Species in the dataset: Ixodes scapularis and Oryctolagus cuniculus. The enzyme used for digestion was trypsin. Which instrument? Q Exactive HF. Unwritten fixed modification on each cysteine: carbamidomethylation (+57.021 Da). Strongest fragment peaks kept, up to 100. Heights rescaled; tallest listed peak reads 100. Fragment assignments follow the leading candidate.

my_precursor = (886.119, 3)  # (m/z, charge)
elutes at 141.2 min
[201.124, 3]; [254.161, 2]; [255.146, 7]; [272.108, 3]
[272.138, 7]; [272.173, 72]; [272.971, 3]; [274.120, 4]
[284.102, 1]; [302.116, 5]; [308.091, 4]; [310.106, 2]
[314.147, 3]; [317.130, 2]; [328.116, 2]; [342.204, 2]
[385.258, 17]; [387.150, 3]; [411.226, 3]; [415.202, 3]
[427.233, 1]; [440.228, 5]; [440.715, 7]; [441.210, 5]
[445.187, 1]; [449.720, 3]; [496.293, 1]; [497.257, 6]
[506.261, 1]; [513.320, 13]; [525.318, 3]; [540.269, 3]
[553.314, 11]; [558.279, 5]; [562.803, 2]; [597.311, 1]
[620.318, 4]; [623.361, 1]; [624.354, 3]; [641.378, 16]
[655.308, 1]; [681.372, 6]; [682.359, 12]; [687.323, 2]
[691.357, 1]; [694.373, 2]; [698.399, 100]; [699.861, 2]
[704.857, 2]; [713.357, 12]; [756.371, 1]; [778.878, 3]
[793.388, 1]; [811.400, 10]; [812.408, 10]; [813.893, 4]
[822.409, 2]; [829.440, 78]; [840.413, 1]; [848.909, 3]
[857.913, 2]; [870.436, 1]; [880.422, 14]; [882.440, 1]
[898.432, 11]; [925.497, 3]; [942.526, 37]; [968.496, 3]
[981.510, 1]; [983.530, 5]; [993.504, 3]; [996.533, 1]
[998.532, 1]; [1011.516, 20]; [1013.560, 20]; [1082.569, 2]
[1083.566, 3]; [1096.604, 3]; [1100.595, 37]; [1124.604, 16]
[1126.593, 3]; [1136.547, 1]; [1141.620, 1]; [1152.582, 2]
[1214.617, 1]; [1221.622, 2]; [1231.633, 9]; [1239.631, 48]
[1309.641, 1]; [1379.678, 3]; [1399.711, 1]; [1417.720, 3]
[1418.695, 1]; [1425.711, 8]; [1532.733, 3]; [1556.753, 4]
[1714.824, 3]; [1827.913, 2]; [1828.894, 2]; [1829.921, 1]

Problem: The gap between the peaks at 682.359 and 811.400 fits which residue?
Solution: Gap 129.041: glutamate (E), residue mass 129.043.

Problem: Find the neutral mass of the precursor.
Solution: Multiplying (m/z − 1.00728) by 3 gives a neutral mass of 2655.335 Da.

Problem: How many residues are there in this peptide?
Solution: The peptide has 23 residues.

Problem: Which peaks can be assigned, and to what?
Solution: int. SI 201.124 | y2-H2O+ 254.161 | y2-NH3+ 255.146 | b2+ 272.138 | y2+ 272.173 | int. DW-CO 274.120 | int. DW 302.116 | int. GQQ 314.147 | int. MGQ 317.130 | int. ILD 342.204 | y3+ 385.258 | int. PALE 411.226 | int. LDW 415.202 | int. GQQL 427.233 | b4+ 440.228 | b8-H2O++ 440.715 | b8-NH3++ 441.210 | int. MGQQ 445.187 | b8++ 449.720 | y4-NH3+ 496.293 | b9-H2O++ 497.257 | b9++ 506.261 | y4+ 513.320 | a5+ 525.318 | int. PALEE 540.269 | b5+ 553.314 | b10++ 562.803 | b11++ 620.318 | y5-NH3+ 624.354 | y5+ 641.378 | y6-NH3+ 681.372 | b6+ 682.359 | y6+ 698.399 | b12++ 713.357 | b13++ 778.878 | b7-H2O+ 793.388 | b7+ 811.400 | y7-NH3+ 812.408 | y7+ 829.440 | b15-H2O++ 848.909 | b15++ 857.913 | a8+ 870.436 | b8-H2O+ 880.422 | b8+ 898.432 | y8-NH3+ 925.497 | y8+ 942.526 | b9-H2O+ 993.504 | y9-NH3+ 996.533 | b9+ 1011.516 | y9+ 1013.560 | y10-NH3+ 1083.566 | a10+ 1096.604 | y10+ 1100.595 | b10+ 1124.604 | b20++ 1136.547 | y11-NH3+ 1214.617 | b11-H2O+ 1221.622 | y11+ 1231.633 | b11+ 1239.631 | y12-H2O+ 1399.711 | y12+ 1417.720 | b12+ 1425.711 | y13+ 1532.733 | b13+ 1556.753 | b15+ 1714.824 | b16+ 1827.913

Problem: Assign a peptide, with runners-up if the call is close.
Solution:
1. RDPALEESILDWMSAIMGQQLPR: 99%

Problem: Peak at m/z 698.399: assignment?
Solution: At m/z 698.399 the ion is y6+, which denotes the last 6 residues (GQQLPR), charge 1+.

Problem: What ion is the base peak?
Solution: mz=698.399; ion=y6+; description=the last 6 residues (GQQLPR), charge 1+

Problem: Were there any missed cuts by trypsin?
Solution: Missed cleavages: 1; C-terminal to R1.